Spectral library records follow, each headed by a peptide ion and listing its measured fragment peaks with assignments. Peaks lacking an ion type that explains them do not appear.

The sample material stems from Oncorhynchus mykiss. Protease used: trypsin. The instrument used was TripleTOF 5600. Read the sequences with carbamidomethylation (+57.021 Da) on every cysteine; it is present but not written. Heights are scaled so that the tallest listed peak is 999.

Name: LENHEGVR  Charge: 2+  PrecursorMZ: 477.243
215.140 464 a2
243.136 353 b2
244.093 49 internal-EN
252.108 148 internal-NH
331.210 674 y3
347.667 231 y6-NH3²⁺
357.174 99 b3
381.152 136 internal-ENH
411.694 230 y7-H2O²⁺
420.706 246 y7²⁺
460.252 999 y4
468.730 378 precursor-NH3²⁺
597.311 312 y5
623.274 99 b5
694.334 196 y6-NH3
711.354 604 y6
779.366 86 b7
823.357 170 y7-NH3
840.395 663 y7
Chance of being right: 0.99

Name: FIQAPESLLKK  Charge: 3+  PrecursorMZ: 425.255
201.123 112 internal-SL
227.103 119 internal-PE
227.179 39 internal-LL
233.170 788 a2
242.149 99 internal-IQ
261.163 278 b2
275.211 139 y2
389.221 179 b3
498.296 526 y9-H2O²⁺
588.415 199 y5
699.440 79 y6-H2O
717.463 122 y6
814.507 999 y7
885.545 436 y8
996.581 963 y9-NH3
1013.594 638 y9
1126.682 160 y10
1273.758 645 precursor
Chance of being right: 0.99

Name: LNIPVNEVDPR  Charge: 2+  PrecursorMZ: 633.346
200.142 26 a2
211.107 67 b2-NH3
228.135 403 b2
244.093 22 internal-NE
254.163 10 y2-H2O
255.146 29 y2-NH3
272.172 795 y2
311.171 23 internal-PVN
313.221 13 a3
341.218 42 b3
370.173 11 y3-NH3
440.212 51 internal-PVNE
463.242 32 y8²⁺
519.782 10 y9²⁺
539.284 25 internal-PVNEV
615.304 20 y5
654.307 171 internal-PVNEVD
729.353 100 y6
828.420 64 y7
925.473 999 y8
994.519 19 b9
1038.557 51 y9
Chance of being right: 0.99

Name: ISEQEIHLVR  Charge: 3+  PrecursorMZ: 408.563
243.135 99 internal-EI
258.109 98 internal-EQ
262.674 78 y4²⁺
387.268 118 y3
439.250 219 y7-NH3²⁺
474.181 199 internal-SEQE
503.276 174 y8-H2O²⁺
512.282 237 y8²⁺
524.331 398 y4
555.797 999 y9²⁺
637.407 218 y5
748.435 39 y6-H2O
766.457 418 y6
837.421 80 b7
894.511 185 y7
Chance of being right: 0.99